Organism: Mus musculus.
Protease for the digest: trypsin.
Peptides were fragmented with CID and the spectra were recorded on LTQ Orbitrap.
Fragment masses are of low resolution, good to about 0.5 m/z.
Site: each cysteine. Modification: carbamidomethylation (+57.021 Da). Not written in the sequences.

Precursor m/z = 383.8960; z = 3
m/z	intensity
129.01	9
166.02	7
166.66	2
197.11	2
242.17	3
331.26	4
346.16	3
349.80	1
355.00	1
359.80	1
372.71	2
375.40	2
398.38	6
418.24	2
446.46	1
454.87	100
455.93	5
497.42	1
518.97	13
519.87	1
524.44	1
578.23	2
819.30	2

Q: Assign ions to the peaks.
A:
y(2) 331.26
y(2)++ 166.02
y(6)++ 398.38
y(7)++ 454.87
y(8)++ 518.97
b(2) 242.17
b(7) 819.30

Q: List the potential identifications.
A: IKISVYDRR 99%

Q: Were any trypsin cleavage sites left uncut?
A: The sequence shows 2: after K2 and R8.

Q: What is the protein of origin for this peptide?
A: Transmembrane 9 superfamily member (Tm9sf5, A2AFI6), residues 345 to 353.